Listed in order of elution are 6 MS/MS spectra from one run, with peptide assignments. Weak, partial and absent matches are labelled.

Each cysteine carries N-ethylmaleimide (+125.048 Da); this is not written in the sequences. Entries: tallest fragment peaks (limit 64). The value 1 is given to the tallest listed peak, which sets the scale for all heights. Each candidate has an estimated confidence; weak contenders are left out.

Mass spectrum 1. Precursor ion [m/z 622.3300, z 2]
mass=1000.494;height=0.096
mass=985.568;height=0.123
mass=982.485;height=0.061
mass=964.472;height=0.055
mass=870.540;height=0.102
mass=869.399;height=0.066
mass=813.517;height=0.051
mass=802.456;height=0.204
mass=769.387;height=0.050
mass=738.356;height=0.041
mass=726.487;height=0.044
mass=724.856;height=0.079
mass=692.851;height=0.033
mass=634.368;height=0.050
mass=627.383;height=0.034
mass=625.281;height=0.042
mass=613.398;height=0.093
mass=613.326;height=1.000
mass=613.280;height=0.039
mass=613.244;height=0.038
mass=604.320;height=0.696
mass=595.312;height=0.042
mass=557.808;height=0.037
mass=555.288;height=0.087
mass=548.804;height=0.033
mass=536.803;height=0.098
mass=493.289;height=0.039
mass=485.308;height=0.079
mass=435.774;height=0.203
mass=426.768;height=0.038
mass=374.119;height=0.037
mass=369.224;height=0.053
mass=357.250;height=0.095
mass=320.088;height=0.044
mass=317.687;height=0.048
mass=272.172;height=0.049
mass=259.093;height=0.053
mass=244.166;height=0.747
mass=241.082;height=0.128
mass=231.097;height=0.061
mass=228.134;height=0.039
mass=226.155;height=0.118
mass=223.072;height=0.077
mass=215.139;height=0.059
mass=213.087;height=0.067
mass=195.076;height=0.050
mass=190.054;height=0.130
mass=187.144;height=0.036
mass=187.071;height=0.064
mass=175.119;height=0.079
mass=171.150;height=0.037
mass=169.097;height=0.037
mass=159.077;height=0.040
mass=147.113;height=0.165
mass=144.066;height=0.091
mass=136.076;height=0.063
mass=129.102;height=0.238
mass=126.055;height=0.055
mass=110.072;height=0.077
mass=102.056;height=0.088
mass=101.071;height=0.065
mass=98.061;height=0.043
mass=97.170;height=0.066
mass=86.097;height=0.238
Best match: (+42.01)-ESDGSLKQLPK
Est. probability: 0.75
Fragment annotation: Imm-L/I 86.10; Imm-Q 101.07; Imm-E 102.06; y1-H2O 129.10; a1 144.07; y1 147.11; y2-H2O 226.16; a2 231.10; b2-H2O 241.08; y2 244.17; b2 259.09; y3 357.25; b3 374.12; y8-H2O 2+ 426.77; y8 2+ 435.77; y4 485.31; y9 2+ 493.29; y10 2+ 536.80; b6-H2O 613.24; prec-H2O 2+ 613.33; y5 613.40; y6 726.49; y7 813.52; b8-H2O 869.40; y8 870.54; b9-H2O 982.49; y9 985.57; b9 1000.49

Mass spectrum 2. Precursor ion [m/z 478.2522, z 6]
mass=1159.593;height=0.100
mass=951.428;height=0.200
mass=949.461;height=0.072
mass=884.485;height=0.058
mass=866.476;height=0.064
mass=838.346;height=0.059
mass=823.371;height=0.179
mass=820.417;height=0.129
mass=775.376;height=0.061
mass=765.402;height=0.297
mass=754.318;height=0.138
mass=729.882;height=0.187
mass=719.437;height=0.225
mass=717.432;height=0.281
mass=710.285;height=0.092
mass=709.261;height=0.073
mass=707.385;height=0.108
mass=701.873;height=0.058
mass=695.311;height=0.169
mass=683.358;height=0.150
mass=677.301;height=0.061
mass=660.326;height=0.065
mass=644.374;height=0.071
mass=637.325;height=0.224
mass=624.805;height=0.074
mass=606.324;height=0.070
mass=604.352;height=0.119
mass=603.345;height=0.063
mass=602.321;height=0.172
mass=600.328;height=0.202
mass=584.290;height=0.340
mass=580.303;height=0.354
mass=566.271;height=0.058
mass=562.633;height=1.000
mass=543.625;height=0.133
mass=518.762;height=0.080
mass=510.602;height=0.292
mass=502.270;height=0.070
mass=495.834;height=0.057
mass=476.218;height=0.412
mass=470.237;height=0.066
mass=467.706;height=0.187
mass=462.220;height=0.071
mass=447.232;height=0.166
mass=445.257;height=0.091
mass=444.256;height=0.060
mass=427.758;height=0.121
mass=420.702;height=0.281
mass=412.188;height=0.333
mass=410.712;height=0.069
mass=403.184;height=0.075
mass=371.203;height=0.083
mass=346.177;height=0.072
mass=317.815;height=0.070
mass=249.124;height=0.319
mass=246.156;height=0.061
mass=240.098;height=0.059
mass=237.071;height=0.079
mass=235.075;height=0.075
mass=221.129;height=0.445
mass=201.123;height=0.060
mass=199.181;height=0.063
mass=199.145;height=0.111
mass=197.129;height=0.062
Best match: LGGHNSEQQIIGVAGKNPIEHVHSQGR as its M+2 isotope
Est. probability: 0.99
PTMs: none
Bonds covered: 16 of 26
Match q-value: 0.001
Fragment annotation: int. AGKN 371.20; b8-H2O 2+ 403.18; y7 2+ 410.71; b8 2+ 412.19; y4 447.23; b9-NH3 2+ 467.71; b9 2+ 476.22; y14 3+ 510.60; y15 3+ 543.63; y16 3+ 562.63; b6 566.27; y10 2+ 580.30; y5 584.29; y17 3+ 600.33; y11 2+ 637.33; b7-H2O 677.30; y6 683.36; b7 695.31; y13 2+ 729.88; y14 2+ 765.40; y7 820.42; b8 823.37; y8 949.46; b9 951.43; y10 1159.59

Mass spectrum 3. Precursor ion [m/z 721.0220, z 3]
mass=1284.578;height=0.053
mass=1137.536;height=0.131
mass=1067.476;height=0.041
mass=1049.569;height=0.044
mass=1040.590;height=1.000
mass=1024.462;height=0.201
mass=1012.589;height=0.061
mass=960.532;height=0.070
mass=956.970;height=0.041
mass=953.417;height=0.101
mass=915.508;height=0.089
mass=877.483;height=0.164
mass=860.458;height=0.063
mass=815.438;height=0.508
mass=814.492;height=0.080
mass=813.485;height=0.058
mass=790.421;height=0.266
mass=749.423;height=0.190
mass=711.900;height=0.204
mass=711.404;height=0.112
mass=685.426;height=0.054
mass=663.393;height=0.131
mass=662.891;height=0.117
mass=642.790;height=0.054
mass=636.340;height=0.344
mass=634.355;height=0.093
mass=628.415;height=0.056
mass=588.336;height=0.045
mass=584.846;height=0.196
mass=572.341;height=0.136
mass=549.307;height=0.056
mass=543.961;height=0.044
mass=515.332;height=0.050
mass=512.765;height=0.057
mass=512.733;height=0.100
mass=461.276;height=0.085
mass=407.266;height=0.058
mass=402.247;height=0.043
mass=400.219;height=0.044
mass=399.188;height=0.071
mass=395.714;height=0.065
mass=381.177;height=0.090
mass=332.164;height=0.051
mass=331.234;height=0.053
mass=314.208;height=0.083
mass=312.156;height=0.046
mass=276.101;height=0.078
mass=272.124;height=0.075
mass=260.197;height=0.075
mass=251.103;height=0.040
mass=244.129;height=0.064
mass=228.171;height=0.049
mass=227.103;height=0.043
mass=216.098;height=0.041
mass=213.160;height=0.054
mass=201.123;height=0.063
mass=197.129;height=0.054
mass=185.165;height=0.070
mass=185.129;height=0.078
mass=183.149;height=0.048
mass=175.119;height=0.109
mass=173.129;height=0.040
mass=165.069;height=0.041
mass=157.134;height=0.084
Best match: LAMYGHTYALM(+31.99)QLSAM(+15.99)ALK
Est. probability: 0.25
Alternatives: LAM(+31.99)YGHTYALMQLSAM(+15.99)ALK 0.15
Fragment annotation under the best match: a2 157.13; b2 185.13; y2 260.20; y3-NH3 314.21; y3 331.23; y5 549.31; y6-CH4SO 572.34; y6 636.34; b11 2+ 642.79; y7-CH4SO 685.43; y7 749.42; y8-CH4SO 813.49; y8-NH3 860.46; y8 877.48; b11 1284.58

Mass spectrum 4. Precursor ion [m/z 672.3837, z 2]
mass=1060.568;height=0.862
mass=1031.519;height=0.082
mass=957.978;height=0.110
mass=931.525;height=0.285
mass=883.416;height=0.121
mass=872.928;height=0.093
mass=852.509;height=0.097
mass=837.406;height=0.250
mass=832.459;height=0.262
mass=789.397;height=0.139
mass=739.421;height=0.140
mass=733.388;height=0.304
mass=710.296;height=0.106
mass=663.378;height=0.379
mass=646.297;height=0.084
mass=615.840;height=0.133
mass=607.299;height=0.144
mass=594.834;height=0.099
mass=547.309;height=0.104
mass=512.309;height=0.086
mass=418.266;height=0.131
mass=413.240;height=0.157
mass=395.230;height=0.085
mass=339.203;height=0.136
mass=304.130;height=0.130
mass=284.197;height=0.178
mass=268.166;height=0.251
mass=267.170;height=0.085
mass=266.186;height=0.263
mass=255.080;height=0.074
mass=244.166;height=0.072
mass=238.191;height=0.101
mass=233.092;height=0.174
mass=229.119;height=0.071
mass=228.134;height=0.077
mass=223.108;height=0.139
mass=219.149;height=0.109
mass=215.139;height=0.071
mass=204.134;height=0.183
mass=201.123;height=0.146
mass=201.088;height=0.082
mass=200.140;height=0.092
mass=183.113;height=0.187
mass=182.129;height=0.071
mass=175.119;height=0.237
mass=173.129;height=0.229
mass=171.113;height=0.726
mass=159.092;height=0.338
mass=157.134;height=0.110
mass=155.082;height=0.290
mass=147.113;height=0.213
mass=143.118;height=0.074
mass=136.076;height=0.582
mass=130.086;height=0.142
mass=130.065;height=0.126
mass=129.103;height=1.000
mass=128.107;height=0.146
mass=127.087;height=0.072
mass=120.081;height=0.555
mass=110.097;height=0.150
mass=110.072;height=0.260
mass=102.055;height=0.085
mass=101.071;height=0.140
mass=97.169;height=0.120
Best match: (+42.01)-LKEVVWETLGK
Est. probability: 0.85
PTMs: acetylation on the N-terminus
Bonds covered: 9 of 10
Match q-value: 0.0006
Fragment annotation: Imm-E 102.06; a1 128.11; y1-H2O 129.10; y1-NH3 130.09; y1 147.11; Imm-W 159.09; y2 204.13; b2-H2O 266.19; b2-NH3 267.17; b2 284.20; b3-H2O 395.23; b3 413.24; y4 418.27; b4 512.31; y5 547.31; y10 2+ 594.83; prec-H2O 2+ 663.38; y6 733.39; y7 832.46; y8 931.53; y9 1060.57

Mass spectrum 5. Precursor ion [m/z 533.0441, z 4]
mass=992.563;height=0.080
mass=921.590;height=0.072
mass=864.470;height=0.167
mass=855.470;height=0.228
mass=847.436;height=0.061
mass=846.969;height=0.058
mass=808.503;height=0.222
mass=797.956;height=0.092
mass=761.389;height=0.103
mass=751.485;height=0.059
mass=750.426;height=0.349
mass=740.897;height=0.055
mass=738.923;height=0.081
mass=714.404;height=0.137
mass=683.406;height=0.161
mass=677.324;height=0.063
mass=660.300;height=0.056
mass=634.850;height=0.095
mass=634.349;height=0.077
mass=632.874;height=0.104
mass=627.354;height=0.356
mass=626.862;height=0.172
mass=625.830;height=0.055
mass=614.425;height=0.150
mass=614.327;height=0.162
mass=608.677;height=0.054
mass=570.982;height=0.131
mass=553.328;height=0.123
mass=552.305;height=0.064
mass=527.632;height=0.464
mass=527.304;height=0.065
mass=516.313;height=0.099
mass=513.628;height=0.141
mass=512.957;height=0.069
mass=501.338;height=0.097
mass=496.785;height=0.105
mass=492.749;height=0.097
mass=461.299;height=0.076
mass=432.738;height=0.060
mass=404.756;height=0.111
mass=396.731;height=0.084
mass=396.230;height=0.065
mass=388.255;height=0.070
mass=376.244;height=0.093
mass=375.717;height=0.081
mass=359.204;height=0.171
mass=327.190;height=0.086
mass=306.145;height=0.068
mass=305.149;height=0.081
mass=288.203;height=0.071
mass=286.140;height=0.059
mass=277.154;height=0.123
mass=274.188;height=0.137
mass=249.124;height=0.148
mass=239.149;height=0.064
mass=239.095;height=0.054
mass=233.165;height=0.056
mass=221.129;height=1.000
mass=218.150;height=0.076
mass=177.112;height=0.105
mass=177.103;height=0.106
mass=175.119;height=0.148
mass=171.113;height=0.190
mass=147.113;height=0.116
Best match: TFGLDTQLFLKNPHLEVR as its M+1 isotope
Est. probability: 0.99
PTMs: none
Bonds covered: 14 of 17
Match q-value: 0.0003
Fragment annotation: int. GL 171.11; y1 175.12; a2 221.13; b2 249.12; y2 274.19; int. GLD 286.14; b3 306.15; y5 2+ 327.19; y6 2+ 375.72; y7 2+ 432.74; y8 2+ 496.79; y4 516.31; y9 2+ 553.33; y10 2+ 626.86; y16 3+ 627.35; y11 2+ 683.41; y12-NH3 2+ 738.92; y6 750.43; y13 2+ 797.96; y7-NH3 847.44; y14 2+ 855.47; y7 864.47; y8 992.56

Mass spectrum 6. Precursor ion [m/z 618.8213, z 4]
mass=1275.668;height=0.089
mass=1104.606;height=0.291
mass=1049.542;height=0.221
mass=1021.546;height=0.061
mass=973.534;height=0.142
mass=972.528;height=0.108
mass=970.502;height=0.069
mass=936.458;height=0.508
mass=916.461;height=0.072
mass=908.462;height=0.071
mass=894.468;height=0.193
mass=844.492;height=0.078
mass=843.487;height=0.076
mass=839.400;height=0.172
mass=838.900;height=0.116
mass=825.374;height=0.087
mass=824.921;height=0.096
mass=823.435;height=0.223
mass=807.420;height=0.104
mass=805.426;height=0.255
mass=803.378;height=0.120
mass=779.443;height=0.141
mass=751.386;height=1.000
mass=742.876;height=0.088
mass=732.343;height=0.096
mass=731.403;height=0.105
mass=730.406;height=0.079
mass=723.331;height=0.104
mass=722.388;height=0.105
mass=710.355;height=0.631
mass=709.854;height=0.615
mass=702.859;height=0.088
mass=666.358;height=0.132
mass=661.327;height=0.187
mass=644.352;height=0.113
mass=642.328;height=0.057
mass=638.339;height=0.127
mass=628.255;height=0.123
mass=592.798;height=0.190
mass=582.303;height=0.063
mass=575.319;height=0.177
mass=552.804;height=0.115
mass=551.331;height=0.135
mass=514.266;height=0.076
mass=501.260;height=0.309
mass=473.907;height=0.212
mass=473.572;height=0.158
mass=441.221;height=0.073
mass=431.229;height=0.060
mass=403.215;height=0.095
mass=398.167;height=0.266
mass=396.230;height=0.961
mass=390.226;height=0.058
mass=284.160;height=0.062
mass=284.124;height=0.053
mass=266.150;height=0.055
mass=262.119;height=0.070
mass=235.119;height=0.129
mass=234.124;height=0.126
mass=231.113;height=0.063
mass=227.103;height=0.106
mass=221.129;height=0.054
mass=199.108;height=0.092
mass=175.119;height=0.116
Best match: KYPSVFTFPEGNPLDIDTFRK as its M+1 isotope
Est. probability: 0.99
PTMs: none
Bonds covered: 11 of 20
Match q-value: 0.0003
Fragment annotation: int. PSV-H2O 266.15; int. PEG 284.12; int. PSV 284.16; y6 2+ 390.23; int. PEGN 398.17; b7-H2O 2+ 403.22; int. PSVF 431.23; y13 3+ 501.26; y4 551.33; y9 2+ 552.80; b5 575.32; y11 2+ 638.34; y5 666.36; y12 2+ 702.86; b6 722.39; y13-NH3 2+ 742.88; y13 2+ 751.39; y6 779.44; b7-H2O 805.43; b7 823.44; y14 2+ 824.92; y7 894.47; b8 970.50; b9-H2O 1049.54; y9 1104.61; y11 1275.67

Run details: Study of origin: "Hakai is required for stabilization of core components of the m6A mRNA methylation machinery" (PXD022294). The sample originates from Drosophila melanogaster. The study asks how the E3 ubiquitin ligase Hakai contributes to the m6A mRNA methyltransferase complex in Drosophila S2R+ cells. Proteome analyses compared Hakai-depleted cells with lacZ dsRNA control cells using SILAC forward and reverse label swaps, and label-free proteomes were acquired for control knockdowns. Sample details: strain: S2R+; material: cells; genotype: control knockdown (lacZ dsRNA). The proteins had been digested by trypsin. Fragmentation: HCD; instrument: Q Exactive Plus.